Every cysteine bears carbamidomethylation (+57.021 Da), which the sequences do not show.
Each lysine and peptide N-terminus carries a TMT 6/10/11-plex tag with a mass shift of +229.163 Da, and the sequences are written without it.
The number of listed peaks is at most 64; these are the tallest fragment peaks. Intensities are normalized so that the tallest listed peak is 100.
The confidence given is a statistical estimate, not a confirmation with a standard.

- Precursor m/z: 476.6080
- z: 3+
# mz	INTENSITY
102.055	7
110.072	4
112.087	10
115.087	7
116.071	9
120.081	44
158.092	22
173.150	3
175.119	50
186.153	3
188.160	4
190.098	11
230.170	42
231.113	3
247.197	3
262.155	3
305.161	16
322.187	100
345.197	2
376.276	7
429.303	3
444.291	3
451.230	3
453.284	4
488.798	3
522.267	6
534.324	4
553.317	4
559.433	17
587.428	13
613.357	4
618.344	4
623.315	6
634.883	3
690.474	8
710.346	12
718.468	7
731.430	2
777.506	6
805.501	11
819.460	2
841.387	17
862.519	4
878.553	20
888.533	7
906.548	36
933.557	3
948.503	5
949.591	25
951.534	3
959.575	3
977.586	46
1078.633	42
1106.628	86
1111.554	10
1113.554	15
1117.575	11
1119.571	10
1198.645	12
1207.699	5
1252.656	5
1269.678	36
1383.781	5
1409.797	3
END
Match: KMSTAEFR [near certain]
Modifications: only the fixed ones; Chemical formula: C57[13C]8H108N14[15N]2O17S; Theoretical neutral mass: 1426.8008 Da; Bond coverage: 7 of 7
Ion assignments:
ion	m/z
y(2)	322.187
b(6)	1106.628
y(1)	175.119
b(5)	977.586
imm. F	120.081
a(6)	1078.633
whole tag	230.170
b(4)	906.548
a(5)	949.591
y(1)-17	158.092
a(4)	878.553
a(1)	559.433
y(7)	841.387
y(2)-17	305.161
b(1)	587.428
y(6)	710.346
b(3)	805.501
imm. R-17	112.087
a(2)	690.474
imm. E	102.055
b(4)-18	888.533
b(2)	718.468
a(3)	777.506
y(4)	522.267
y(5)	623.315
b(7)-18^2	618.344
b(5)-18	959.575
y(3)	451.230

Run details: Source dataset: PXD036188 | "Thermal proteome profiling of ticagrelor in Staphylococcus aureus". In terms of species, the sample is from Staphylococcus aureus. Two-dimensional thermal proteome profiling (temperature and ticagrelor concentration) was used to find proteins whose stability or abundance changes when Staphylococcus aureus lysate or live cells are exposed to the antiplatelet drug ticagrelor. This was part of a study of drug combinations in Gram-positive bacteria, where ticagrelor synergised with cationic antibiotics. Recorded for this sample: tmt mix: ticagrelor doses and temperatures (2D thermal proteome profiling). Cleavage enzyme: trypsin. Source instrument: Q Exactive.